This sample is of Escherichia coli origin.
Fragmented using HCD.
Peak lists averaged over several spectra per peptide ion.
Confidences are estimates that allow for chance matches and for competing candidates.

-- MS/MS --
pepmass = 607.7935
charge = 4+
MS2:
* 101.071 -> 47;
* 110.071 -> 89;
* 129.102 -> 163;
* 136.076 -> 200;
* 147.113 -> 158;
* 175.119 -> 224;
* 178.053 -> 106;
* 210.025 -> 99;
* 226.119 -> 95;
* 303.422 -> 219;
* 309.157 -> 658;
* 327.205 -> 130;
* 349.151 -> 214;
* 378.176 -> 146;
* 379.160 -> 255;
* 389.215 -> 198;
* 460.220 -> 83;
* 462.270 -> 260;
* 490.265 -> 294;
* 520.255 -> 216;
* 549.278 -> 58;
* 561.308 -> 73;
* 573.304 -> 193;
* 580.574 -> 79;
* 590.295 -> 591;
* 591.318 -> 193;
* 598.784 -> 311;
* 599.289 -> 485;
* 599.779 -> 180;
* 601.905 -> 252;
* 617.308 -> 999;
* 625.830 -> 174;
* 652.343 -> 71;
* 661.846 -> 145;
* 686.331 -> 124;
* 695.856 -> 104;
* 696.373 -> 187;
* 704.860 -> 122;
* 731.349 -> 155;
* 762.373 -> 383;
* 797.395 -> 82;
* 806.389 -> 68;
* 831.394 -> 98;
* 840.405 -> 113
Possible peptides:
  AREPKNPQTVEASDSSNPMVDR, 90%
Formula: C98H162N32O38S
Calculated monoisotopic mass: 2427.1448 Da
Intensity explained: 42%
Stretches of unproven order: A1-N6, P7-V10, A12-S13, V20-D21
Peak annotations: y1 175.119, y3 389.215, y4 520.255, y5 617.308, y5 2+ 309.157, y6 731.349, b6 696.373, b10 2+ 561.308, b11 2+ 625.830, b13 2+ 704.860, b14 2+ 762.373, b12-H2O 2+ 652.343, b13-H2O 2+ 695.856, b16-H2O 2+ 840.405, int. PQ 226.119, immonium Q 101.071